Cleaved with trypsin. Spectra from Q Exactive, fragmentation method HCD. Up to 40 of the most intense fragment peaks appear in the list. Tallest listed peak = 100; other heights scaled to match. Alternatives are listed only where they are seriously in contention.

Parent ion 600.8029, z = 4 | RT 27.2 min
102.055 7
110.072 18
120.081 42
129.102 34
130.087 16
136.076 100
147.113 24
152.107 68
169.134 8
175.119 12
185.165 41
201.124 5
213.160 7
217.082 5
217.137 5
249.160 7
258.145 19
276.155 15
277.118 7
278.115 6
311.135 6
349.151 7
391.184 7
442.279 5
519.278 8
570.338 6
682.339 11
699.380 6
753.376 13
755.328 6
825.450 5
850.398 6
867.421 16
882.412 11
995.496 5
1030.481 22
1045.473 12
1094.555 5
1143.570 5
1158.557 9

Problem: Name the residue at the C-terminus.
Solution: Lysine, i.e. K.

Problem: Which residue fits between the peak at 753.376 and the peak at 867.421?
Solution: The two peaks differ by 114.045; this matches asparagine (N), residue mass 114.043.

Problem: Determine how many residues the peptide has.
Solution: Residues: 19.

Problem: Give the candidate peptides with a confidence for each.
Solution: VIK[+68.0262]NHFASEYIYNAYKDEK
Posterior probability: 0.99

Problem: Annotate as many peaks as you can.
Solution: 102.055 = imm. E; 110.072 = imm. H; 120.081 = imm. F; 129.102 = y(1)-H2O; 130.087 = y(1)-NH3; 136.076 = imm. Y; 147.113 = y(1); 185.165 = a(2); 213.160 = b(2); 217.082 = int SE; 258.145 = y(2)-H2O; 276.155 = y(2); 278.115 = int YN; 349.151 = int YNA; 391.184 = y(3); 519.278 = y(4); 682.339 = y(5); 753.376 = y(6); 850.398 = y(7)-NH3; 867.421 = y(7); 1030.481 = y(8); 1094.555 = b(9); 1143.570 = y(9)

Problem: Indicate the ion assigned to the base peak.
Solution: At m/z 136.076 the ion is imm. Y, which denotes the immonium ion of tyrosine.

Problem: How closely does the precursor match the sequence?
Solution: Calculated m/z: 600.8022; error: +1.1 ppm.

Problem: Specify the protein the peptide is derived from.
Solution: Bifunctional aldehyde-alcohol dehydrogenase AdhE (adhE, P0A9Q8), residues 66 to 84.

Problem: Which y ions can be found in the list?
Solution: y1, y2, y3, y4, y5, y6, y7, y8 and y9.